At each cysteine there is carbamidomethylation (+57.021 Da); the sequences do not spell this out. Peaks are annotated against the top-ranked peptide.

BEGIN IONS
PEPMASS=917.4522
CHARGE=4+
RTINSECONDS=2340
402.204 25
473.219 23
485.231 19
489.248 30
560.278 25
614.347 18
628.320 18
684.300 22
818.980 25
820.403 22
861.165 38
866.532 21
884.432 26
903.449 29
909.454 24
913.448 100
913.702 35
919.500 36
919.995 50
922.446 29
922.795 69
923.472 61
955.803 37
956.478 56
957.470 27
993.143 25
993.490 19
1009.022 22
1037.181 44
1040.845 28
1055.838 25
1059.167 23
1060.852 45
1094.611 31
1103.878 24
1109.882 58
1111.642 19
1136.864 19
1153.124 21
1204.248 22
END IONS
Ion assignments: 489.248 b5; 560.278 b6; 955.803 y28 3+; 1009.022 y19 2+
Assignment: AGVNFANQTGGSDFNGISVDKEGITSYHAGLVAELK (prob. 60%)
Observed mass: 3665.780 Da

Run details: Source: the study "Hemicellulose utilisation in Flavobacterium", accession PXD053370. Sampled organism(s): Flavobacterium sp. F52. Sample conditions: strain: DSM2064 (UW101); material: whole cells; medium: minimal A medium with xyloglucan. Peptides were generated by digestion with trypsin. Run on Orbitrap Fusion.